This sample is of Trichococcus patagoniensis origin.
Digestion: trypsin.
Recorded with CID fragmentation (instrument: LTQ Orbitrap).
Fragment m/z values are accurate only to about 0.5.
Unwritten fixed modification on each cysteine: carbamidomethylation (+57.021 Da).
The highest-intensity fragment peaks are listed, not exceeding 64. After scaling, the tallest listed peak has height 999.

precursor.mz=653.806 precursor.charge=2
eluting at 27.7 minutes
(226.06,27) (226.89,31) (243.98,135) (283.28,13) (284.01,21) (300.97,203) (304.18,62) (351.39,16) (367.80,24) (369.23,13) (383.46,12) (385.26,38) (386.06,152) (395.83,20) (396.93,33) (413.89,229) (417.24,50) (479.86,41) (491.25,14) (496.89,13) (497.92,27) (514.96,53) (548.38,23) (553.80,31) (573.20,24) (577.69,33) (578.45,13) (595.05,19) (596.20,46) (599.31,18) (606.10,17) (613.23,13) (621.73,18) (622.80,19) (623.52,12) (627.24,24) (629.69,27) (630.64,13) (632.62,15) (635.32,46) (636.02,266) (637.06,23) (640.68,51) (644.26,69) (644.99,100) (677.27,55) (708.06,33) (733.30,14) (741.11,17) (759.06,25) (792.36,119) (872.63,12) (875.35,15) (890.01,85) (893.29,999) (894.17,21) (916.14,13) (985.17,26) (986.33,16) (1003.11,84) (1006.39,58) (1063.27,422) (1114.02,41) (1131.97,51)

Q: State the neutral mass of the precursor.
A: 1305.597 Da, found by subtracting 1.00728 from the m/z and multiplying the difference by 2.

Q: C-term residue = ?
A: R, arginine.

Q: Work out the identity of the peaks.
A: {"y2 +ER": 304.18, "y3 +L": 417.24, "y4 +M": 548.38, "y5 +E": 677.27, "y6 +D": 792.36, "y7 +T": 893.29, "y8 +I": 1006.39, "y9 +G": 1063.27, "y10^2 +Q": 596.20, "b2 +DQ": 243.98, "b3 +G": 300.97, "b4 +I": 413.89, "b5 +T": 514.96, "b7 +DE": 759.06, "b8 +M": 890.01, "b9 +L": 1003.11, "b2-H2O": 226.06, "b2-NH3": 226.89, "b3-NH3": 284.01, "a4": 386.06, "p-H2O^2": 644.99, "y7 iso1": 894.17}

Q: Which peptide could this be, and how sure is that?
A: DQGITDEMLER - almost certain

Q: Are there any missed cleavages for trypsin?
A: Missed sites: 0.

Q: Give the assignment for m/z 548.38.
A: Peak at m/z 548.38, assigned y4: the last 4 residues (MLER), charge 1+.

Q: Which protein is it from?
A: Aldehyde-alcohol dehydrogenase (C8U37_1337, A0A2T5I843), residues 820 to 830.